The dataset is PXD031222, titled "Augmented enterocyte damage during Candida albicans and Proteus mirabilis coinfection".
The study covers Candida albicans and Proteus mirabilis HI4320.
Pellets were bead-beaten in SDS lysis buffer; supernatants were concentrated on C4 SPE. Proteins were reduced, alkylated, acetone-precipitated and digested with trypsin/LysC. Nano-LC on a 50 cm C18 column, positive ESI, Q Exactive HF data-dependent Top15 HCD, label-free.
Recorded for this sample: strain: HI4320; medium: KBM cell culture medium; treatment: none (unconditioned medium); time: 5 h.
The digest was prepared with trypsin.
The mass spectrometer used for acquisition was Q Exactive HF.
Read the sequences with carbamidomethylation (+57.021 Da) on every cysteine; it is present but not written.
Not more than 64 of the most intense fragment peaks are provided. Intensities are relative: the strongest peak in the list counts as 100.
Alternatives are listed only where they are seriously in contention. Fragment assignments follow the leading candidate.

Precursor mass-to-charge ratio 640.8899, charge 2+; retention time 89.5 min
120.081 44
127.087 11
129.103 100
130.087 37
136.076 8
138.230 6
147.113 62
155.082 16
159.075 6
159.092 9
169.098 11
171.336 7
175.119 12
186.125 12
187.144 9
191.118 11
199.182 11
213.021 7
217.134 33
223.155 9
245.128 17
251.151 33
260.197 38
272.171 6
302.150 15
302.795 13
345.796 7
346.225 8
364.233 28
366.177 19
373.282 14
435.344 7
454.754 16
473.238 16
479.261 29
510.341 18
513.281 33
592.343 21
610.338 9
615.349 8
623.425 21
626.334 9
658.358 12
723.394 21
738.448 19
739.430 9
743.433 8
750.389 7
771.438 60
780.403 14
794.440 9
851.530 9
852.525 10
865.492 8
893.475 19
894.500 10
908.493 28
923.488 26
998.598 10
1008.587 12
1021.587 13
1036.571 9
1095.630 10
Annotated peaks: 120.081 immonium F, 129.103 y1-18, 130.087 y1-17, 147.113 y1, 169.098 b2-17, 186.125 b2, 260.197 y2, 272.171 b5^2, 302.150 int(GPF), 364.233 int(LHL), 366.177 int(DLH), 373.282 y3, 454.754 b8^2, 473.238 int(PFID), 479.261 int(IDLH), 510.341 y4, 623.425 y5, 658.358 b6, 738.448 y6, 771.438 b7, 851.530 y7, 908.493 b8, 998.598 y8, 1021.587 b9
Proposed peptide: KGPFIDLHLLK
Posterior probability: 99%
Modified residues: none | Calculated mass: 1279.7652 Da | Explained intensity: 56% | Cleavages seen: 9 of 10 | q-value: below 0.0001 | Source protein: Small ribosomal subunit protein uS19 (rpsS, B4F1I8) | Precursor neutral mass: 1279.765 Da